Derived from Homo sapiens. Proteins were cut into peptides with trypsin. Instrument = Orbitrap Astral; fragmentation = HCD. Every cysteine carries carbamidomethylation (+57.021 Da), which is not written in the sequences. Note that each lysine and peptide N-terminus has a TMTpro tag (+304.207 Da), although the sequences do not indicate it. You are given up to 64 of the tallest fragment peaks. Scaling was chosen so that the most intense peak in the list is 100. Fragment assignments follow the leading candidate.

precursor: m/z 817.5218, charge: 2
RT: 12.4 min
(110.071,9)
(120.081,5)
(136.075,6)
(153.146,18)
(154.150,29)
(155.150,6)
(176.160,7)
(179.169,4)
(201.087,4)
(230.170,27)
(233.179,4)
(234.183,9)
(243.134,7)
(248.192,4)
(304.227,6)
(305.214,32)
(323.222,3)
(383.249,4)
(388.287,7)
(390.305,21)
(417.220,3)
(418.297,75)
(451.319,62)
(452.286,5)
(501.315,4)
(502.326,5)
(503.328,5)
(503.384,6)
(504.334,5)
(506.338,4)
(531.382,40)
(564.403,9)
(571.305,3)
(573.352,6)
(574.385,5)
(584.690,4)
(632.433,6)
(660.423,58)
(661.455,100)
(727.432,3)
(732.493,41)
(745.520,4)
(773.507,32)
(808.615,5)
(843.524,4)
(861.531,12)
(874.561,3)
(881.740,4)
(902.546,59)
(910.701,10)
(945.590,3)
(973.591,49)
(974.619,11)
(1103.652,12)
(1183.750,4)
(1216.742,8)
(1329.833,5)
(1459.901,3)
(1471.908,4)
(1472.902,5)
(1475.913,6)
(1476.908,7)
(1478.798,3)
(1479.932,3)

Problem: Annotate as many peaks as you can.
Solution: 201.087 internal EA | 243.134 internal LE | 305.214 whole tag | 390.305 a1 | 418.297 b1 | 451.319 y1 | 503.384 a2 | 531.382 b2 | 564.403 y2 | 632.433 a3 | 660.423 b3 | 661.455 y3 | 732.493 y4 | 773.507 b4 | 843.524 y5-H2O | 861.531 y5 | 874.561 a5 | 902.546 b5 | 945.590 a6 | 973.591 b6 | 974.619 y6 | 1103.652 y7 | 1216.742 y8

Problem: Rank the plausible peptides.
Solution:
1. LLELEAPLK	almost certain, 99%

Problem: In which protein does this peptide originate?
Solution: Serine/threonine-protein phosphatase PP1-alpha catalytic subunit (PPP1CA, P62136), residues 52 to 60 (other genes whose proteins hold it: 2).

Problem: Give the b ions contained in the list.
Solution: b1, b2, b3, b4, b5 and b6.

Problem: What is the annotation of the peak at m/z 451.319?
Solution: m/z 451.319 represents y1, namely the last residue (K), charge 1+.